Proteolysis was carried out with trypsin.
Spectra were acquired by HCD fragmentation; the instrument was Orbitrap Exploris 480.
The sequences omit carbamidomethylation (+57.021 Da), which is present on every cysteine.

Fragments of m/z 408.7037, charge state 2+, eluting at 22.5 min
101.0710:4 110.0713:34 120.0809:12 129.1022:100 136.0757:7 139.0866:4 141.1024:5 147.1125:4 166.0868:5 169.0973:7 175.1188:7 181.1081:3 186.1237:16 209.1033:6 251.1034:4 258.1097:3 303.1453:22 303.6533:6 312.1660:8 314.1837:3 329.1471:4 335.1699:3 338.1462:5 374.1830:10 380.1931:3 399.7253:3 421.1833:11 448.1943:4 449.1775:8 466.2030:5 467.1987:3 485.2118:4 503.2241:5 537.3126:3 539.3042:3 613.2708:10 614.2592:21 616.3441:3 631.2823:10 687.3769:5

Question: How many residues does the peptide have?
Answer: 7 residues long.

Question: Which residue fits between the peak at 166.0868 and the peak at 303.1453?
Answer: The separation is 137.0585, consistent with histidine (H) at residue mass 137.0589.

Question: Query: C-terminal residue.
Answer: F (phenylalanine).

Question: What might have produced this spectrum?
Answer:
* GKQEAHF (very high)

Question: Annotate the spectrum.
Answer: 101.0710 (Q immonium), 110.0713 (H immonium), 120.0809 (F immonium), 166.0868 (y1), 169.0973 (b2-NH3), 181.1081 (internal-AH-CO), 186.1237 (b2), 209.1033 (internal-AH), 258.1097 (internal-QE), 303.1453 (y2), 314.1837 (b3), 329.1471 (internal-QEA), 338.1462 (internal-EAH), 374.1830 (y3), 380.1931 (y6++), 466.2030 (internal-QEAH), 485.2118 (y4-H2O), 503.2241 (y4), 613.2708 (y5-H2O), 614.2592 (y5-NH3), 631.2823 (y5)

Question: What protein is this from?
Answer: Myosin-6 (Myh6, Q02566), residues 572 to 578 (other genes whose proteins hold it: 1).

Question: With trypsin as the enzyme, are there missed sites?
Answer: 1 missed, following K2.

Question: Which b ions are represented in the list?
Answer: b2 and b3.

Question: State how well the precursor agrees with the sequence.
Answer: Against the calculated m/z of 408.7036, the error is +0.3 ppm.